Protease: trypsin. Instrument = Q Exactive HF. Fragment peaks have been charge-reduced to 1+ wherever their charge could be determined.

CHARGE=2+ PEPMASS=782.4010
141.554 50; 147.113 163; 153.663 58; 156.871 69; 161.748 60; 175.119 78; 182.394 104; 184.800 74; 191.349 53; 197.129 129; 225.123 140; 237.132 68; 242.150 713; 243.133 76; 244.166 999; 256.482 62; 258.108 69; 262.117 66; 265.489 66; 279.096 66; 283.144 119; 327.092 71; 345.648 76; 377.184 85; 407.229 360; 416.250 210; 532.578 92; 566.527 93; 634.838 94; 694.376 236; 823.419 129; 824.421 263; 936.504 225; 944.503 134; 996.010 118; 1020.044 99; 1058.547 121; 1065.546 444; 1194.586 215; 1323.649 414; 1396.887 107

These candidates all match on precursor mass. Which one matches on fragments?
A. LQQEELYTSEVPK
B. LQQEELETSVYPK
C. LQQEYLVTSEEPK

Final answer: B, LQQEELETSVYPK.

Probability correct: 0.99
Marked peaks:
y1 147.113
b2-NH3 225.123
b2 242.150
internal EL 243.133
y2 244.166
internal QE 258.108
y3 407.229
y6 694.376
y7 823.419
y8 936.504
y9 1065.546
y10 1194.586